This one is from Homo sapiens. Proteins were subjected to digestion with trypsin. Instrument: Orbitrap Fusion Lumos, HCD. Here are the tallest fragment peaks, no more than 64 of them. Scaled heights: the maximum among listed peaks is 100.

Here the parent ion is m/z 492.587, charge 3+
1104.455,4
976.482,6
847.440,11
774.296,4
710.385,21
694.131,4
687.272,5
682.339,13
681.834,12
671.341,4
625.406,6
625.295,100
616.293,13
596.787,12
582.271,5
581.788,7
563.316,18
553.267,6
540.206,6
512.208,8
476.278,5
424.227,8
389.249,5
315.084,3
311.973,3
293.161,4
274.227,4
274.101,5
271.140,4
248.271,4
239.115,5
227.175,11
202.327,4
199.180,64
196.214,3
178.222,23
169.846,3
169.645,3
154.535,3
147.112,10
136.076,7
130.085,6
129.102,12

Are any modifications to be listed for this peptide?
Yes, it is modified: a diglycine remnant of ubiquitin on K11.

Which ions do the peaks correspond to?
y1-H2O: 129.102
y1-NH3: 130.085
y1: 147.112
a2: 199.180
b2: 227.175
int. SGE: 274.101
y2: 389.249
y6++: 424.227
y3: 476.278
y8++: 553.267
y4: 563.316
y10-H2O++: 616.293
y10++: 625.295
y11++: 681.834
y11++ 13C: 682.339
y5: 710.385
y6: 847.440
y7: 976.482

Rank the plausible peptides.
LISGEEHFSSK(gg)K 99%

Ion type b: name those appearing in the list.
b2.

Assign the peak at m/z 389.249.
Ion: y2. m/z: 389.249. Corresponds to the last 2 residues (KK), charge 1+.